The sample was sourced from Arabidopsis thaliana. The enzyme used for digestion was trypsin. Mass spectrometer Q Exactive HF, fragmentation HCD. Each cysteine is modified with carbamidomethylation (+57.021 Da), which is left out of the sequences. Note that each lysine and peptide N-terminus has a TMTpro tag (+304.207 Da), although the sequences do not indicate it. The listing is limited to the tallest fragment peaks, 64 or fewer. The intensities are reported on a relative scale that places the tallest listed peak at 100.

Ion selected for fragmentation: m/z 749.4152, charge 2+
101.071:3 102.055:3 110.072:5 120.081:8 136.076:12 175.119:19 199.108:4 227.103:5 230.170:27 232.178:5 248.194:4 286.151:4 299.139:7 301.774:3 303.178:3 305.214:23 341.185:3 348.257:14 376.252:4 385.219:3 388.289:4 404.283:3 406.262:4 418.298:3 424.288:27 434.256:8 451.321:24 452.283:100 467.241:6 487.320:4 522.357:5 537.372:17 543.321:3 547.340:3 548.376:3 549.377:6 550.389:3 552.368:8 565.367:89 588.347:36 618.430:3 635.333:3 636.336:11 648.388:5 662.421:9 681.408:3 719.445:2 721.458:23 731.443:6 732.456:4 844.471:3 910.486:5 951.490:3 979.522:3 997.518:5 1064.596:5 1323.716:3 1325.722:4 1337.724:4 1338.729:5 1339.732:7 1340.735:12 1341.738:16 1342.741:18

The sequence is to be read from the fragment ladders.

The neutral mass calculated from the precursor m/z 749.4152 and charge 2+ is 1496.816 Da.

y ions: C-terminus first, starting mass water plus a proton (19.018):
y1 175.119: +156.101 = R
y2 303.178: +128.059 = Q
y 588.347: +285.169 = an unassigned stretch
y 951.490: +363.143 = an unassigned stretch
Gap from the last y ion to MH+: 546.33 = maybe E + L/I, after taking off the terminal +304.21; order not shown

b ladder, starting at 1.007 for a proton, read from the N-terminus:
b1 434.256: +433.249 = E with the terminal +304.21
b2 547.340: +113.084 = L/I
b3 648.388: +101.048 = T
b5 910.486: +262.098 = maybe D + F, or M + M; order not shown
b6 997.518: +87.032 = S
b 1323.716: +326.198 = an unassigned stretch
The last b ion falls 156.10 short of MH+ minus water, which corresponds to R

From b 997.518, y 303.178 and the neutral mass: 198.13 = possibly V + V

From these steps alone: ELT(262.098 Da)S(198.13 Da)QR. L is written for L/I.

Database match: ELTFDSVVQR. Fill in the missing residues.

262.098 Da is FD, whose residues add up to 262.095.
198.13 Da is VV, whose residues add up to 198.137.
Calculated mass 1496.816 Da; observed 1496.816 Da.

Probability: 99%
Assignments: y1 at 175.119 | y2 at 303.178 | y5 at 588.347 | y8 at 951.490 | b1 at 434.256 | b2 at 547.340 | b3 at 648.388 | b5 at 910.486 | b6 at 997.518 | b9 at 1323.716 | y2-NH3 at 286.151 | y3-NH3 at 385.219 | y8-H2O^2+ at 467.241 | a1 at 406.262 | immonium Q at 101.071 | immonium E at 102.055 | immonium F at 120.081 | whole tag at 305.214